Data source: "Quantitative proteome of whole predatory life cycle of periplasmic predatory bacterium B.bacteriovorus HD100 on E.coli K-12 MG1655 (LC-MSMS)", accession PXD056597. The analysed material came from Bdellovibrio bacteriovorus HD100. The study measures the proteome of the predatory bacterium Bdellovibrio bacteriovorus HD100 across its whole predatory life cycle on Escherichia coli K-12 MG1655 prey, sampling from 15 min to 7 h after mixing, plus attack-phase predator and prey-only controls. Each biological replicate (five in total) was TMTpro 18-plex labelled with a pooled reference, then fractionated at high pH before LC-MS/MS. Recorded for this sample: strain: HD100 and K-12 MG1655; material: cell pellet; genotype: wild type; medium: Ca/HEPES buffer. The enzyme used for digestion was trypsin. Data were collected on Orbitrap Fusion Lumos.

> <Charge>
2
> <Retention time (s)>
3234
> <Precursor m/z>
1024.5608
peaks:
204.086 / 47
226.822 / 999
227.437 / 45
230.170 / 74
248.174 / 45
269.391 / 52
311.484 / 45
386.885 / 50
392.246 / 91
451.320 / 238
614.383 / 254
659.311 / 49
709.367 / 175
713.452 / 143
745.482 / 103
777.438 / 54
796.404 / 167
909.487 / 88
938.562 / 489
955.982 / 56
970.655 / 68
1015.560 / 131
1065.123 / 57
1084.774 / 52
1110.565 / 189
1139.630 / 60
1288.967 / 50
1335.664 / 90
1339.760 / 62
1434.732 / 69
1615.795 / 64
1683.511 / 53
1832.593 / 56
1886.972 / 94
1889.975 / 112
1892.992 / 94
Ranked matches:
* [TMTpro]-SSTESLNSPGAVYK[TMTpro] (99%)
Molecular formula: C77[13C]14H148N18[15N]4O30
Precursor mass error: -0.6 ppm
Matched intensity: 49%
Backbone bonds with an ion: 8 of 13
Taxon: Bdellovibrio bacteriovorus
Marked peaks:
938.562: y6
614.383: y2
451.320: y1
1110.565: b8
709.367: b4
796.404: b5
713.452: y3
1015.560: precursor-H2O++
392.246: b1
1335.664: b11
909.487: b6
1434.732: b12
1339.760: y10
1139.630: y8